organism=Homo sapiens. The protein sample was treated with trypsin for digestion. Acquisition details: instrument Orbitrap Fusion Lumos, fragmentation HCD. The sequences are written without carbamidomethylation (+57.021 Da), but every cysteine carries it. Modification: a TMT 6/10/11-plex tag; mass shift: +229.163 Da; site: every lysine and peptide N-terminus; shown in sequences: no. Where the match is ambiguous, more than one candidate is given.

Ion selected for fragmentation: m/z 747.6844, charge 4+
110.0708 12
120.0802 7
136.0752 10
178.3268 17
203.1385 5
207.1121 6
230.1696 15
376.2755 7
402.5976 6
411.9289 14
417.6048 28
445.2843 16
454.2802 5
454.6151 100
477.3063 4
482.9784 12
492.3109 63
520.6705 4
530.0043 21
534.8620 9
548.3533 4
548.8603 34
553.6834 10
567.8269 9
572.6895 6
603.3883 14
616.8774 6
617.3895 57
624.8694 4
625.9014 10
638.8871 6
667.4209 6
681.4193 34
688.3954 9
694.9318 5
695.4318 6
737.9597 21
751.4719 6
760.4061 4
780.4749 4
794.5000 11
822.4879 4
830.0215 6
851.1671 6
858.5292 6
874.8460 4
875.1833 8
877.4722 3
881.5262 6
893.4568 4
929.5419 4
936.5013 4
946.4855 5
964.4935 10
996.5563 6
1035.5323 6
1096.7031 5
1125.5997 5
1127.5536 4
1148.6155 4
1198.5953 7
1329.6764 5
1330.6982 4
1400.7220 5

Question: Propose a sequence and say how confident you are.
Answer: LKPEGLHQLLAGFEDKSAYAL
P(correct): 0.99

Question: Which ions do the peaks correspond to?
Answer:
y2	203.1385
y6	881.5262
y7	996.5563
y8	1125.5997
y10	1329.6764
y11	1400.7220
b6	1096.7031
b6++	548.8603
b7++	617.3895
b7+++	411.9289
b8++	681.4193
b8+++	454.6151
b9++	737.9597
b10++	794.5000
b10+++	530.0043
b11++	830.0215
b11+++	553.6834
b12++	858.5292
b12+++	572.6895
b17+++	851.1671
b18+++	874.8460
Imm-H	110.0708
Imm-F	120.0802
Imm-Y	136.0752
cleaved tag	230.1696
b18+++ iso1	875.1833

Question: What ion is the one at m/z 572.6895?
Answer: m/z 572.6895: b12+++, the first 12 residues (LKPEGLHQLLAG), charge 3+.

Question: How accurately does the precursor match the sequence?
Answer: Theoretical m/z 747.6848; mass error -0.5 ppm.